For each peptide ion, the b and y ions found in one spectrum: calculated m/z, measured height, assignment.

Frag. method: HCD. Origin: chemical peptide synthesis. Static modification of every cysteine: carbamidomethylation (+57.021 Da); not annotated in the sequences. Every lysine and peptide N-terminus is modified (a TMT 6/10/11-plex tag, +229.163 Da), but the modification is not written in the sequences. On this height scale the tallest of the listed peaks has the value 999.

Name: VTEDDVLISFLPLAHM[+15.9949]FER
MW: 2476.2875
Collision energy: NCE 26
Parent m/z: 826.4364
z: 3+
m/z|RelativeIntensity|Annotation
1016.498|999|y8
508.753|629|y8(2+)
888.451|549|b6
1001.535|490|b7
789.383|170|b5
565.295|140|y9(2+)
1129.582|110|y9
735.324|100|y5
1114.619|100|b8
682.345|90|y11(2+)
1363.683|90|y11
806.361|70|y6
175.119|50|y1
598.265|50|y4
1201.651|50|b9
1276.651|50|y10
1461.804|50|b11
638.829|40|y10(2+)
738.887|40|y12(2+)
368.166|30|y5(2+)
674.356|30|b4
919.445|30|y7
1348.720|30|b10
329.239|20|b1
403.684|20|y6(2+)
451.230|20|y3
559.329|20|b3
795.429|20|y13(2+)
940.522|20|b15(2+)
1152.095|20|b18(2+)
460.226|10|y7(2+)

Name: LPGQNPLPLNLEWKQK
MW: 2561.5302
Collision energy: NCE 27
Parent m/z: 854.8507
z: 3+
m/z|RelativeIntensity|Annotation
343.254|999|b1
1110.649|999|y15(2+)
739.430|333|b5
807.493|333|y9(2+)
912.561|333|y11(2+)
524.339|166|y4(2+)
949.567|166|b7

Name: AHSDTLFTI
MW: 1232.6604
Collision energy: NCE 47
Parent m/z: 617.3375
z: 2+
m/z|RelativeIntensity|Annotation
320.666|999|b4(2+)
640.325|579|b4
438.266|430|b2
301.207|320|b1
371.190|230|b5(2+)
741.373|180|b5
233.150|150|y2
132.102|100|y1
525.298|90|b3
854.457|30|b6

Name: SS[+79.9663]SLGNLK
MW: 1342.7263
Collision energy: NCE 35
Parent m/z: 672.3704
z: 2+
m/z|RelativeIntensity|Annotation
376.276|999|y1
660.424|490|y4
317.202|420|b1
860.540|400|y6
489.360|270|y2
603.403|190|y3
773.508|170|y5
855.381|100|b6
484.201|90|b2
684.317|80|b4

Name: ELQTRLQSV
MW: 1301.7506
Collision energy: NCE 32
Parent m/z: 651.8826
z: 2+
m/z|RelativeIntensity|Annotation
359.213|999|b1
429.256|908|b5(2+)
549.827|908|b7(2+)
593.343|908|b8(2+)
944.552|908|y8
600.355|818|b3
472.297|545|b2
205.118|454|y2
831.468|454|y7
485.798|363|b6(2+)
703.410|272|y6
701.403|182|b4
118.086|91|y1
333.177|91|y3

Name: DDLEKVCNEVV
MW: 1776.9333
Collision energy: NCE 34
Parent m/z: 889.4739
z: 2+
m/z|RelativeIntensity|Annotation
781.400|999|b9(2+)
460.224|400|b2
830.934|360|b10(2+)
716.879|340|b8(2+)
530.308|230|b5(2+)
717.379|200|y10(2+)
345.197|180|b1
579.842|180|b6(2+)
659.866|160|y9(2+)
702.351|130|b4
573.308|70|b3
1318.724|50|y9
1059.609|40|b5
1076.597|40|y7
1433.751|30|y10
346.197|20|y3
1158.677|20|b6
1205.640|20|y8
217.155|10|y2
1432.751|10|b8

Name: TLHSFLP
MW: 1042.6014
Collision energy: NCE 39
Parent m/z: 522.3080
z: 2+
m/z|RelativeIntensity|Annotation
334.700|999|b4(2+)
444.302|404|b2
116.071|236|y1
668.393|202|b4
581.361|168|b3
408.234|135|b5(2+)
331.218|90|b1
229.155|79|y2
815.461|56|b5
464.776|22|b6(2+)
928.545|11|b6